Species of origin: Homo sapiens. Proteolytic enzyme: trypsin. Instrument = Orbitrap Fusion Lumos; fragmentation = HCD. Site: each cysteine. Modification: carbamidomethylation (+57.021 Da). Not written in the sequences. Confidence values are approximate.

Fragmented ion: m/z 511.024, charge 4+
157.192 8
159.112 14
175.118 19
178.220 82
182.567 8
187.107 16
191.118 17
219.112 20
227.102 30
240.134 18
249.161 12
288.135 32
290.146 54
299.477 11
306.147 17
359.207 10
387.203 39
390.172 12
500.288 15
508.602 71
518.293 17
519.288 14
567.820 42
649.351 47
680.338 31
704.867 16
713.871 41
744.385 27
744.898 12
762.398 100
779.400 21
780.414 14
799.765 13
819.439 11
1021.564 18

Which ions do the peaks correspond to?
159.112  internal SV-CO
175.118  y1
187.107  internal SV
191.118  a2
219.112  b2
227.102  internal PE
288.135  b3-H2O
290.146  y2
306.147  b3
387.203  b4-H2O
500.288  b5-H2O
508.602  y11+++
518.293  b5
567.820  y8++
649.351  y9++
680.338  y5
704.867  y10-H2O++
713.871  y10++
744.385  b7
762.398  y11++
779.400  y6

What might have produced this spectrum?
FASVLPEYLK(gg)VFKDDR
Posterior probability: 99%

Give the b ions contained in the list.
b2, b3, b5 and b7.